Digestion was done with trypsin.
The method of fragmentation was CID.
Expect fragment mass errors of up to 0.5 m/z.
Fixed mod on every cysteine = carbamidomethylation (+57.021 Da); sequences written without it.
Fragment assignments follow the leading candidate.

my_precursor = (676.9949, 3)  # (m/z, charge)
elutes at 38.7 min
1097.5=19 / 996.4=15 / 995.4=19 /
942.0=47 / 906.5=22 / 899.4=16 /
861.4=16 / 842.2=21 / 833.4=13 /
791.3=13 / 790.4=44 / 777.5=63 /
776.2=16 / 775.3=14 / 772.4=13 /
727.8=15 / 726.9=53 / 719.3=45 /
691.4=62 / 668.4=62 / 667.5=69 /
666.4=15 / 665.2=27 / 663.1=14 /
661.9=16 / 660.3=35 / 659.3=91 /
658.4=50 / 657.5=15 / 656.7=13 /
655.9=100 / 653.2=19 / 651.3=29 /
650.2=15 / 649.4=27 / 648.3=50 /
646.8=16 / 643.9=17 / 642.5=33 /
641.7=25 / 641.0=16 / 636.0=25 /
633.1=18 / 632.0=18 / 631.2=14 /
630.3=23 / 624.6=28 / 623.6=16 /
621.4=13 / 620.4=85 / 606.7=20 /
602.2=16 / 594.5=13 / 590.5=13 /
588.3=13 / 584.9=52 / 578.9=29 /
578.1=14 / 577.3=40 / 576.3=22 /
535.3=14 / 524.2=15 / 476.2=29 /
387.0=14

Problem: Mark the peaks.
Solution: 655.9 = b13(2+), 620.4 = b12(2+), 777.5 = b16(2+), 691.4 = b14(2+), 726.9 = b15(2+), 584.9 = b11(2+), 648.3 = y6, 942.0 = b19(2+), 719.3 = y7, 790.4 = y8, 577.3 = y5, 476.2 = y4, 649.4 = y6 iso1, 630.3 = y6-H2O, 906.5 = b18(2+), 861.4 = y9, 646.8 = b13-H2O(2+), 535.3 = b10(2+), 578.1 = y5 iso1, 772.4 = y8-H2O, 791.3 = y8 iso1

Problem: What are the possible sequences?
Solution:
* KEPAEGQEAEVAAAATEEAK (almost certain, 99%)